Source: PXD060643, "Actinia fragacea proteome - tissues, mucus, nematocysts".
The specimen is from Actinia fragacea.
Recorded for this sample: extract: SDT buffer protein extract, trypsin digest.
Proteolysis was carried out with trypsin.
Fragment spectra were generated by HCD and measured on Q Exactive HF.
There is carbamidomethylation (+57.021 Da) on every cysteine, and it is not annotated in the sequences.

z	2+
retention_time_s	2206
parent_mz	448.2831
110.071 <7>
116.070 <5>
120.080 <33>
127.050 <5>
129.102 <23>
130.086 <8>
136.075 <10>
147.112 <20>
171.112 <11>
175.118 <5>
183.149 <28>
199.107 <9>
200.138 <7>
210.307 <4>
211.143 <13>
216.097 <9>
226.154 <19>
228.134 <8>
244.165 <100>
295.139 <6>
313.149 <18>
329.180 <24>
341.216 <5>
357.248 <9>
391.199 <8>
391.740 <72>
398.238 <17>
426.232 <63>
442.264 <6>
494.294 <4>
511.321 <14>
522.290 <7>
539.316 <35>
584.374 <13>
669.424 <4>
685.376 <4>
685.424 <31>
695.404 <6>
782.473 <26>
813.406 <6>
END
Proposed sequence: LPTNIIPK - 0.99
Chemical formula: C42H74N10O11; Monoisotopic mass: 894.5539 Da; Precursor error: -2.5 ppm; Explained intensity: 86%; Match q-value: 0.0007; Neutral mass: 894.552 Da; Residues whose order the peaks leave open: none
What each peak is: y1-H2O at 129.102 | y1-NH3 at 130.086 | y1 at 147.112 | int(PT-CO) at 171.112 | a2 at 183.149 | int(PT) at 199.107 | int(NI-CO) at 200.138 | b2 at 211.143 | int(TN) at 216.097 | y2-H2O at 226.154 | int(NI) at 228.134 | y2 at 244.165 | int(PTN-H2O) at 295.139 | int(PTN) at 313.149 | int(TNI) at 329.180 | int(NII) at 341.216 | y3 at 357.248 | y7^2+ at 391.740 | a4 at 398.238 | b4 at 426.232 | int(TNII) at 442.264 | a5 at 511.321 | b5-NH3 at 522.290 | b5 at 539.316 | y5 at 584.374 | y6 at 685.424 | y7 at 782.473